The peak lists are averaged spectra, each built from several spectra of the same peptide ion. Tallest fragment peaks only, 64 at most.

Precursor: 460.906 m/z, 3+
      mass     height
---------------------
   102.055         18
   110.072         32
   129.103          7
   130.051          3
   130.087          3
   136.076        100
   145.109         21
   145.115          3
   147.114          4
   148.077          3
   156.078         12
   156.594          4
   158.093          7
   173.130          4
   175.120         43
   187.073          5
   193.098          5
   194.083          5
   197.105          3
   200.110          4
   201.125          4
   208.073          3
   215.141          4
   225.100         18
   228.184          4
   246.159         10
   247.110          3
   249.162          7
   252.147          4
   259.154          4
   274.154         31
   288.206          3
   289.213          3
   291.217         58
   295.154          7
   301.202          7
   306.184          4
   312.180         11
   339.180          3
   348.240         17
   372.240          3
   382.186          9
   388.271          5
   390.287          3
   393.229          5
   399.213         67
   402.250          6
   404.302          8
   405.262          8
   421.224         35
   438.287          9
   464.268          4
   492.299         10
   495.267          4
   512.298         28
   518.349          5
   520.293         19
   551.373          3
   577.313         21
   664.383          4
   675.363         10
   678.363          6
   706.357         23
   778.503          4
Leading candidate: (itraq4)-EFVGEYISHR 99%
Mods: an iTRAQ 4-plex tag on the N-terminus
Chemical formula: C60[13C]3H93N16[15N]O18
Calculated mass: 1379.6955 Da
Share of listed intensity explained: 71%
Matched peaks:
  136.076 immonium Y
  399.213 y3
  175.120 y1
  421.224 b2
  110.072 immonium H
  274.154 b1
  512.298 y4
  706.357 b5
  145.109 intact tag
  577.313 b4
  520.293 b3
  225.100 int SH
  102.055 immonium E
  312.180 y2
  246.159 a1
  675.363 y5
  492.299 a3
  382.186 y3-NH3
  295.154 y2-NH3
  158.093 y1-NH3
  678.363 a5
  187.073 int GE
  393.229 a2
  200.110 y3++
  495.267 y4-NH3
  201.125 int IS
  156.594 y2++
  173.130 int IS-CO
  197.105 int SH-CO

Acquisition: In terms of species, the sample is from Plasmodium falciparum. These are HCD spectra.